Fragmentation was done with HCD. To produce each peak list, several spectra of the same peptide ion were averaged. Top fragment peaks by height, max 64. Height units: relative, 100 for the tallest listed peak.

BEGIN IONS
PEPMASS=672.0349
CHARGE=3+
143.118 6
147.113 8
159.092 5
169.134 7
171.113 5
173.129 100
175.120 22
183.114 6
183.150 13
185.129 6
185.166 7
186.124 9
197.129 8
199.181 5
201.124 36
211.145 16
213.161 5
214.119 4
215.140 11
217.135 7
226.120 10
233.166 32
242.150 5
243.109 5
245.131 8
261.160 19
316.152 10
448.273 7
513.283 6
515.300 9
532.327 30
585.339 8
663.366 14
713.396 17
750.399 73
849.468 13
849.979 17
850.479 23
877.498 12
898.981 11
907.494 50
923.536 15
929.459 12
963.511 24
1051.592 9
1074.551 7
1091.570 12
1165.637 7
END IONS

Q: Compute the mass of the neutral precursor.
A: Neutral mass = 3 × (m/z − 1.00728) = 2013.083 Da.

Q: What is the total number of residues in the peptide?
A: Peptide length = 17 residues.

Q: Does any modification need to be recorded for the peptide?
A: No modifications to list.

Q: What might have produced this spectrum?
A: TVDLRQPLQNVSMPFLR
How sure: 0.99

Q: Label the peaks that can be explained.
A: {"a2": 173.129, "y6": 750.399, "y15++": 907.494, "b2": 201.124, "int FL-CO": 233.166, "y4": 532.327, "y8": 963.511, "y14++ isotope": 850.479, "y1": 175.120, "int FL": 261.160, "y14++": 849.979, "b6": 713.396, "int PL": 211.145, "b8": 923.536, "y5": 663.366, "int PL-CO": 183.150, "y7": 849.468, "y9": 1091.570, "y15-NH3++": 898.981, "int QP": 226.120, "b3": 316.152, "y4-NH3": 515.300, "int NV-CO": 186.124, "b9": 1051.592, "b5": 585.339, "int PF": 245.131, "int PF-CO": 217.135, "b10": 1165.637, "y9-NH3": 1074.551, "int DLRQ": 513.283, "b2-H2O": 183.114, "int LQ": 242.150, "int QN": 243.109, "int NV": 214.119}

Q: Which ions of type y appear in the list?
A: y1, y4, y5, y6, y7, y8, y9, y14 and y15.

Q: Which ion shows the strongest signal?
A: It is a2 at m/z 173.129: the first 2 residues (TV), charge 1+, minus CO.

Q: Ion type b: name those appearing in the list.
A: b2, b3, b5, b6, b8, b9 and b10.

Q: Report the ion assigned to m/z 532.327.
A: The signal at m/z 532.327 corresponds to y4, namely the last 4 residues (PFLR), charge 1+.